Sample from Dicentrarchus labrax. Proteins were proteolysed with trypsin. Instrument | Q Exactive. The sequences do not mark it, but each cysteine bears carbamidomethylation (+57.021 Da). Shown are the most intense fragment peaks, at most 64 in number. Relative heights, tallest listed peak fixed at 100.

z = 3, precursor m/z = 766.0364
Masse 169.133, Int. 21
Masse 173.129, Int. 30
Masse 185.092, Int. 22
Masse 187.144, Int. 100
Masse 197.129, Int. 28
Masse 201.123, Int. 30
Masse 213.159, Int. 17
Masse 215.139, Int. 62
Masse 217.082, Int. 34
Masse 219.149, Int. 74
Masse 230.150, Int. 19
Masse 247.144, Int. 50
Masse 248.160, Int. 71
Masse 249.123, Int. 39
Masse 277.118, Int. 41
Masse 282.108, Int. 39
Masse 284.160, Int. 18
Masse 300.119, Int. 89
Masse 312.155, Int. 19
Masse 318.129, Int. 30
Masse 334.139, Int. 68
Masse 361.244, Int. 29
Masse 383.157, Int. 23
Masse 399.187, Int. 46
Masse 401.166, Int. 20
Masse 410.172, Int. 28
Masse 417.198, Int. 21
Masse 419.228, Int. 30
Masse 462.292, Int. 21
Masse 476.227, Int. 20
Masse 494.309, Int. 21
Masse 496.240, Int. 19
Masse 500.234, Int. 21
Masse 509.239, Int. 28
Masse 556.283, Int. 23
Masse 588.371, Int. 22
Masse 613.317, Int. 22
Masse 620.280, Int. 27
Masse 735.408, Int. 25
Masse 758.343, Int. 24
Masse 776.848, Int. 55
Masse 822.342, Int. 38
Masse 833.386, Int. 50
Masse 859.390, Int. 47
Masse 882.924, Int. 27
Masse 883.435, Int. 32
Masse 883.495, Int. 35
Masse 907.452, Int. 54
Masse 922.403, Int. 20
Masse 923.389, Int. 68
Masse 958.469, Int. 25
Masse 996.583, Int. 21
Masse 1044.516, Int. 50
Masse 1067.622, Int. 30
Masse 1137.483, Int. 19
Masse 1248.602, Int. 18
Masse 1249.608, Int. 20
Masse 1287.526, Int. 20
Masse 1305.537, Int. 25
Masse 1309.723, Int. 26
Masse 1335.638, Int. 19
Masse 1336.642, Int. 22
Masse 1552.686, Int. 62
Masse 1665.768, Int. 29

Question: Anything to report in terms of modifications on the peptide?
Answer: No, there is none to report.

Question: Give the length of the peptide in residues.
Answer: 21 residues long.

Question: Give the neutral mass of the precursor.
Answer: 2295.087 Da, i.e. (m/z − 1.00728) × 3.

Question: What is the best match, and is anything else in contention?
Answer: LTDTTVIGCSGFHGDCLTLTK
Confidence: confident

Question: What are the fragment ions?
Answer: 187.144 = a2, 197.129 = b2-H2O, 215.139 = b2, 230.150 = y2-H2O, 248.160 = y2, 300.119 = int. TDT-H2O, 312.155 = b3-H2O, 318.129 = int. TDT, 361.244 = y3, 417.198 = int. DTTV, 462.292 = y4, 613.317 = b6-H2O, 735.408 = y6, 776.848 = y14++, 833.386 = y15++, 882.924 = y16++, 907.452 = y8, 1044.516 = y9, 1248.602 = y11, 1249.608 = y11 M+1, 1335.638 = y12, 1336.642 = y12 M+1, 1552.686 = y14, 1665.768 = y15

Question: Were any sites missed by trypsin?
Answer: Zero.

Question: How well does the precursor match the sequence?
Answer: The m/z calculates to 766.0364, so the error is -0.1 ppm.

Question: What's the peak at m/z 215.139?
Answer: At m/z 215.139: b2, corresponding to the first 2 residues (LT), charge 1+.

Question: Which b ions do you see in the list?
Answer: b2.